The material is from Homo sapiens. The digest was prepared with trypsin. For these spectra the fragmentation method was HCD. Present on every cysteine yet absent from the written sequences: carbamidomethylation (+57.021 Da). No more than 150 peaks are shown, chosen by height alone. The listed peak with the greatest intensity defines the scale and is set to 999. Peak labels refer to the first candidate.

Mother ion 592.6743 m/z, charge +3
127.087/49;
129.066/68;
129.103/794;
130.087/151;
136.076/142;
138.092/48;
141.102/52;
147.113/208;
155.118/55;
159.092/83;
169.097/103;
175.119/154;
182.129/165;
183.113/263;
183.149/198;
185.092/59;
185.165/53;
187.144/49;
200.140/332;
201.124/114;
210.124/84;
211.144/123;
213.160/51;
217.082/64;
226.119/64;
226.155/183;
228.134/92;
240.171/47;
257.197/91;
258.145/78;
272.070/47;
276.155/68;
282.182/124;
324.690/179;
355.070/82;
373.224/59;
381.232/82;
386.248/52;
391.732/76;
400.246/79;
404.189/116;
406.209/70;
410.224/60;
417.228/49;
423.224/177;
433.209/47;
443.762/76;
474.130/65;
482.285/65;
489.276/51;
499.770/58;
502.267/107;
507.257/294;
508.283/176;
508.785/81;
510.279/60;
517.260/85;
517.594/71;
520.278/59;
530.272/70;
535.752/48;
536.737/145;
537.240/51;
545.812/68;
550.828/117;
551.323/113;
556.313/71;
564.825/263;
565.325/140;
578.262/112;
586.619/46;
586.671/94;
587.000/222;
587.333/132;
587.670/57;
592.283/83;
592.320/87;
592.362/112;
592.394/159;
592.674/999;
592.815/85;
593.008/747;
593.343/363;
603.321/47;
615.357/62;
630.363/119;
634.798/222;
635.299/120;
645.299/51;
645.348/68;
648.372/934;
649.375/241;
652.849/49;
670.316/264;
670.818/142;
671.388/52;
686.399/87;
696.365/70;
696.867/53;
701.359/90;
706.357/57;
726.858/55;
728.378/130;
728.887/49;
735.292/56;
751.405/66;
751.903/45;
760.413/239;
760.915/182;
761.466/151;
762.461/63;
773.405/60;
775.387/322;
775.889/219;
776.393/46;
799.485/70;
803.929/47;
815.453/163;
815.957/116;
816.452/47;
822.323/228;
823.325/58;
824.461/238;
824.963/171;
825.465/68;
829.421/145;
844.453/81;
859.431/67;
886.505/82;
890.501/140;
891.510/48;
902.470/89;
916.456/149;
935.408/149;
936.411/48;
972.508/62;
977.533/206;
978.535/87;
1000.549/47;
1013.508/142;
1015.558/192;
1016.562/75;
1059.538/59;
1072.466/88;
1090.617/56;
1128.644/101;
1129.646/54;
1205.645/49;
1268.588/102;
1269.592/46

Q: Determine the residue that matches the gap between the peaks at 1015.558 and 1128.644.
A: The gap amounts to 113.086; the matching residue is leucine or isoleucine (L/I) at residue mass 113.084.

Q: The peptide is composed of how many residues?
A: Its length is 14 residues.

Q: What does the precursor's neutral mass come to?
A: 1775.001 Da, which is the difference m/z − 1.00728 multiplied by 3.

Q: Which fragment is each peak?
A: 147.113 y1+, 276.155 y2+, 423.224 y3+, 648.372 y5+, 324.690 y5++, 381.232 y6++, 890.501 y7+, 977.533 y8+, 1090.617 y9+, 545.812 y9++, 1205.645 y10+, 603.321 y10++, 696.365 y11++, 760.413 y12++, 824.461 y13++, 257.197 b2+, 129.103 b2++, 686.399 b5+, 799.485 b6+, 400.246 b6++, 443.762 b7++, 1015.558 b8+, 508.283 b8++, 1128.644 b9+, 564.825 b9++, 815.453 b13++, 130.087 y1-NH3+, 258.145 y2-H2O+, 630.363 y5-H2O+, 751.405 y12-H2O++, 240.171 b2-NH3+, 391.732 b6-NH3++, 499.770 b8-NH3++, 556.313 b9-NH3++, 586.671 p-H2O+++, 587.000 p-NH3+++, 592.674 p+++, 183.113 int(LS-H2O), 183.149 int(LP-CO), 201.124 int(LS), 211.144 int(LP), 217.082 int(SE), 226.155 int(PK), 373.224 int(PKF), 502.267 int(PKFE), 159.092 Imm-W, 508.785 b8++ 13C, 565.325 b9++ 13C, 587.333 p-NH3+++ 13C, 587.670 p-NH3+++ 13C2, 593.008 p+++ 13C, 593.343 p+++ 13C2, 649.375 y5+ 13C, 696.867 y11++ 13C, 751.903 y12-H2O++ 13C, 760.915 y12++ 13C, 815.957 b13++ 13C, 816.452 b13++ 13C2, 824.963 y13++ 13C, 825.465 y13++ 13C2, 891.510 y7+ 13C, 978.535 y8+ 13C, 1016.562 b8+ 13C, 1129.646 b9+ 13C

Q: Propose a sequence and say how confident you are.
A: KKKWDLSELPKFEK
Conf.: confident, 99%

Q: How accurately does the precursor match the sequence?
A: The expected m/z is 592.6733, making the error +1.6 ppm.